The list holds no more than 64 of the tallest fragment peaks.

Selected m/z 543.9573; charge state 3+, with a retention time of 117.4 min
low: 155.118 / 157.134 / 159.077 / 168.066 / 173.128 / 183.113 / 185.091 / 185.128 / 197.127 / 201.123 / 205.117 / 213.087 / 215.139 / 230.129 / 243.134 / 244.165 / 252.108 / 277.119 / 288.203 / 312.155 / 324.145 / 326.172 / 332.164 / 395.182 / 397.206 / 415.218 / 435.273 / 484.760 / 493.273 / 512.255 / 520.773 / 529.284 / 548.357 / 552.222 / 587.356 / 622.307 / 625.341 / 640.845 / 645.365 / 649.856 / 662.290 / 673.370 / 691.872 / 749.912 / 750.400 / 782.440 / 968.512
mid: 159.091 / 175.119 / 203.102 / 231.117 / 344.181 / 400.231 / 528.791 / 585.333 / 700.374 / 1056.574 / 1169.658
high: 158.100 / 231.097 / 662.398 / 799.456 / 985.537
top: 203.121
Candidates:
  MVTELAWHNLFIR	99%
Molecular formula: C76H116N20O18S; Bonds covered: 12 of 12; Residues the ladder does not order: none
Explained peaks: 175.119 is y1 | 288.203 is y2 | 435.273 is y3 | 548.357 is y4 | 662.398 is y5 | 799.456 is y6 | 400.231 is y6++ | 985.537 is y7 | 493.273 is y7++ | 1056.574 is y8 | 528.791 is y8++ | 1169.658 is y9 | 585.333 is y9++ | 649.856 is y10++ | 700.374 is y11++ | 749.912 is y12++ | 231.117 is b2 | 332.164 is b3 | 968.512 is y7-NH3 | 484.760 is y7-NH3++ | 640.845 is y10-H2O++ | 203.121 is a2 | 157.134 is internal LA-CO | 173.128 is internal VT-CO | 183.113 is internal VT-H2O | 185.128 is internal LA | 201.123 is internal VT | 203.102 is internal TE-CO | 213.087 is internal TE-H2O | 215.139 is internal EL-CO | 231.097 is internal TE | 243.134 is internal EL | 252.108 is internal HN | 324.145 is internal WH | 326.172 is internal TEL-H2O | 344.181 is internal TEL | 395.182 is internal AWH | 415.218 is internal TELA | 159.091 is imm(W)

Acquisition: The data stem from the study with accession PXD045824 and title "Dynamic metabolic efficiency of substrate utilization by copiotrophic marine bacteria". The study covers Alteromonas macleodii and Ruegeria pomeroyi DSS-3. Conditions of this sample: strain: DSS-3; material: cells; medium: acetate. The proteins had been digested by trypsin. MS instrument: Orbitrap Fusion.